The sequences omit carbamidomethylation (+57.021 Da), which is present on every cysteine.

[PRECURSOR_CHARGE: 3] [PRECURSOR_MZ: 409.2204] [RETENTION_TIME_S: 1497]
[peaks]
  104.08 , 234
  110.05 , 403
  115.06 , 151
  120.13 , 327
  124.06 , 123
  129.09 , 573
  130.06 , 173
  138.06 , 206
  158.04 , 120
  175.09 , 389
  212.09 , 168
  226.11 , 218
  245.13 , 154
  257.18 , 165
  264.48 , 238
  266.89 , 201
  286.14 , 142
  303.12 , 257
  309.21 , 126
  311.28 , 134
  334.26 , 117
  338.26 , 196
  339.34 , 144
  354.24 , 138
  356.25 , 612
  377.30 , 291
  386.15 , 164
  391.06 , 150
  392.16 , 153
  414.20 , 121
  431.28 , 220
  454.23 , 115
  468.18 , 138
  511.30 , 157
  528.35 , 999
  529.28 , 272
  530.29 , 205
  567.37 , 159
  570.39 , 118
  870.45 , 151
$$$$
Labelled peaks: y(1) 175.09, y(2) 303.12, y(3) 431.28, y(4) 528.35, y(7) 870.45, b(2) 129.09, b(3) 257.18, b(4) 356.25, b(6) 567.37, y(2)-NH3 286.14, y(3)-NH3 414.20, y(4)-NH3 511.30, b(4)-H2O 338.26, imm(M) 104.08, y(4) 13C 529.28
Best hit: AGKVPNMPQQR (confidence 99%)
Mods: none | Theoretical neutral mass: 1224.6397 Da | Precursor error: -0.3 ppm | Protein match: Ataxin-2 (Atxn2, O70305) | Protein's organism: Mus musculus

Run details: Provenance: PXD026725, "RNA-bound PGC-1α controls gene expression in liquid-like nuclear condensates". Organism of origin: Mus musculus. The study asks how the C-terminal domain of the transcriptional coactivator PGC-1α binds RNA and assembles protein complexes in muscle cells. Recombinant His-tagged PGC-1α CTD was used to pull down interacting proteins from C2C12 myotube nuclear extracts, with or without RNase treatment, against no-bait controls; TMT proteomics was also performed. The digestion used trypsin. Fragment masses are of low resolution, good to about 0.5 m/z.